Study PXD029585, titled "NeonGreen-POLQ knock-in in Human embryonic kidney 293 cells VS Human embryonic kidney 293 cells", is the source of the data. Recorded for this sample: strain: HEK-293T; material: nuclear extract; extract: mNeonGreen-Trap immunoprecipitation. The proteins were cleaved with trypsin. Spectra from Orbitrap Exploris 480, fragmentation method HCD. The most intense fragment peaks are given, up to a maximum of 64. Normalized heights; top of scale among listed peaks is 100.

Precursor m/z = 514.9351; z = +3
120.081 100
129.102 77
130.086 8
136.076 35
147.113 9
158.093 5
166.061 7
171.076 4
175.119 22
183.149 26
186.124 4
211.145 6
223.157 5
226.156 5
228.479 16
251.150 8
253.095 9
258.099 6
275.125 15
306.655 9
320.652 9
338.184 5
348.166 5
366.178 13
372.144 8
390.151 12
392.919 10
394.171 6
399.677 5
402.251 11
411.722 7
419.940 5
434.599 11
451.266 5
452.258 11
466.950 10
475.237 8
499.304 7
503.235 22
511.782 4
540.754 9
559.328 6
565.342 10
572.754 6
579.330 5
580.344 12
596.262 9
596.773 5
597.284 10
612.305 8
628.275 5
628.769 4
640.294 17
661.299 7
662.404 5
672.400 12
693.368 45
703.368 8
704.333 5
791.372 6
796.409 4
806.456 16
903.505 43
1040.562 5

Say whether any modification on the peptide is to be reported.
The answer is no.

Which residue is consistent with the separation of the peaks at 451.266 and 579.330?
Gap 128.064: glutamine (Q), residue mass 128.059.

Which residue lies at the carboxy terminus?
That is arginine (R).

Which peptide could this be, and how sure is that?
HHDIHPINQYLR
ID confidence: very high, 99%

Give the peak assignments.
y(5) at 693.37; y(7) at 903.51; imm Y at 136.08; y(1) at 175.12; b(4) at 503.24; b(5) at 640.29; y(6) at 806.46; b(2) at 275.13; int HDI at 366.18; b(3) at 390.15; y(7) 2+ at 452.26; b(5) 2+ at 320.65; b(3)-H2O at 372.14; y(11) 2+ at 703.37; y(3) at 451.27; y(8) at 1040.56; y(1)-NH3 at 158.09; y(4) at 579.33

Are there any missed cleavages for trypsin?
Missed cleavages: none.